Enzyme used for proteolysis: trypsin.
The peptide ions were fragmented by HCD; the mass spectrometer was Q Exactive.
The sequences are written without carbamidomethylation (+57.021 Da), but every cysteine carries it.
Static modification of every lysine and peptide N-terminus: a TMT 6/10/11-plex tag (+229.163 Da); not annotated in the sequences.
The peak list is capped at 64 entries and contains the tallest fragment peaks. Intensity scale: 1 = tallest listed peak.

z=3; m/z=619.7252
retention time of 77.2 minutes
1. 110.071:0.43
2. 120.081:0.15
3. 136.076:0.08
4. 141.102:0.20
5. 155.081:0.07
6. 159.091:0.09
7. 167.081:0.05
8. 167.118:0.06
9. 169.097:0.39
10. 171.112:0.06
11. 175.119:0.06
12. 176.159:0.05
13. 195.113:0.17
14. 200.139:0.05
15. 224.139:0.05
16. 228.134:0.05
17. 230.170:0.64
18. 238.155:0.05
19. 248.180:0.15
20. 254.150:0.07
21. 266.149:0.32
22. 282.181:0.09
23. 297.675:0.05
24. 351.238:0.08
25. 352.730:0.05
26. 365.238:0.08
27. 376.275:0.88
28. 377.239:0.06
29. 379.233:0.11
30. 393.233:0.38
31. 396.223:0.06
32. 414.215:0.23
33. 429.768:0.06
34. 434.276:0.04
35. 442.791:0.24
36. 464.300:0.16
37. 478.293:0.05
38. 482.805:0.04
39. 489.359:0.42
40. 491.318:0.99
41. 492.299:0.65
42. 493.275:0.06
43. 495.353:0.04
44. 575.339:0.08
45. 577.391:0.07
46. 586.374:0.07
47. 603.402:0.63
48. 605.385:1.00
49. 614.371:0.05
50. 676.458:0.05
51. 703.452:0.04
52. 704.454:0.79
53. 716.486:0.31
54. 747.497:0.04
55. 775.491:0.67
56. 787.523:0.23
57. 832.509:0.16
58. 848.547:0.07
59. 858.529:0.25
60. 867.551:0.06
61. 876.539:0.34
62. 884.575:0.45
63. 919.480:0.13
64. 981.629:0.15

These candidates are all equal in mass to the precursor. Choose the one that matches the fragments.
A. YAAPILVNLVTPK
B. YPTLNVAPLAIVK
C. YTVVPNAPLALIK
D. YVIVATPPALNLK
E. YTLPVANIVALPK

Answer: D
b and y ions matched in the spectrum: 3 for A, 2 for B, 3 for C, 15 for D and 2 for E.

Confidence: 99%
Fragment assignments: immonium Y 136.076; int. PA-CO 141.102; int. PP-CO 167.118; int. PA 169.097; int. VA 171.112; int. PP 195.113; int. LN-CO 200.139; int. LN 228.134; intact tag 230.170; int. PPA 266.149; int. PAL 282.181; a(1) 365.238; y(1) 376.275; int. PPAL 379.233; b(1) 393.233; int. PALN 396.223; y(6)-NH3(2+) 434.276; y(6)(2+) 442.791; y(7)-NH3(2+) 482.805; y(2) 489.359; y(7)(2+) 491.318; b(2) 492.299; int. PPALN 493.275; a(3) 577.391; y(3)-NH3 586.374; y(3) 603.402; b(3) 605.385; a(4) 676.458; b(4) 704.454; y(4) 716.486; a(5) 747.497; b(5) 775.491; y(5) 787.523; a(6) 848.547; b(6)-H2O 858.529; y(6)-NH3 867.551; b(6) 876.539; y(6) 884.575; y(7) 981.629